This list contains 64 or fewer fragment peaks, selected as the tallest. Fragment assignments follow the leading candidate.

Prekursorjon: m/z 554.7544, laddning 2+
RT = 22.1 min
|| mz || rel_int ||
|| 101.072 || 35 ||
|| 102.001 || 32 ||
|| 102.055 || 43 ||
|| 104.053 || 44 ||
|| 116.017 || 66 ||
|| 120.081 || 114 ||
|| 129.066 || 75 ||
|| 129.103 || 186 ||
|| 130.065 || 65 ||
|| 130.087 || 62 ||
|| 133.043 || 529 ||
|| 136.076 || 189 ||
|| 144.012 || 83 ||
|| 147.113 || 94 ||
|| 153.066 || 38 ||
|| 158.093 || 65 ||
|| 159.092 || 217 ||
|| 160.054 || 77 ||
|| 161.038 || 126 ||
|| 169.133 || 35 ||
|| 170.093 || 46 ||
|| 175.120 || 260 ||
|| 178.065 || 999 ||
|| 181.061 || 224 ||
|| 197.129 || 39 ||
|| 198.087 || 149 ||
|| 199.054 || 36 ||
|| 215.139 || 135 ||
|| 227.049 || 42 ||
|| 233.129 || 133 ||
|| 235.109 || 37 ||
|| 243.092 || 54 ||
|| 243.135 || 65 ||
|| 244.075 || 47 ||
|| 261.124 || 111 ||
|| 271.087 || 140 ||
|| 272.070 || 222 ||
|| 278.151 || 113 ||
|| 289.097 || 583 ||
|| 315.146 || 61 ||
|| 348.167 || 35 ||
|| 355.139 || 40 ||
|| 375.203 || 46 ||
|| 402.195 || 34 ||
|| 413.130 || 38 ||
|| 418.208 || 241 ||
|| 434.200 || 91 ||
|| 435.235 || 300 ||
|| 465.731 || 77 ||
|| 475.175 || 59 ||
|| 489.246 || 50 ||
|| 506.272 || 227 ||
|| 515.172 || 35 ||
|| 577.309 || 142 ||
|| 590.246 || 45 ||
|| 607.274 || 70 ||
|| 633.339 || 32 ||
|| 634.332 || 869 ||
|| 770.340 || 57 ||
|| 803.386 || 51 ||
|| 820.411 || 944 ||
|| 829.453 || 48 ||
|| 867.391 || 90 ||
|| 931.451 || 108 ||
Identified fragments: 175.120 y_1; 435.235 y_3; 506.272 y_4; 577.309 y_5; 634.332 y_6; 820.411 y_7; 289.097 b_2; 475.175 b_3; 158.093 y_1-NH3; 418.208 y_3-NH3; 489.246 y_4-NH3; 803.386 y_7-NH3; 402.195 y_7-NH3++; 931.451 y_8-NH3; 271.087 b_2-H2O; 272.070 b_2-NH3; 515.172 b_4-NH3; 133.043 a_1; 129.066 internal GA; 233.129 internal PY-CO; 261.124 internal PY; 315.146 internal QW; 101.072 immonium Q; 136.076 immonium Y; 159.092 immonium W
Top hit: C(cam)QWGAAPYR (confidence 0.99)
Modified residues: carbamidomethylation on C1; Formula: C49H69N15O13S; Calculated monoisotopic mass: 1107.4920 Da; Cleavages seen: 6 of 8; Measured neutral mass: 1107.494 Da; Order not fixed by the main ion series: C1-Q2, P7-Y8

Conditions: This sample is of Salmo salar origin. The proteins were cleaved with trypsin. The instrument in this experiment was Q Exactive; ions were fragmented by HCD.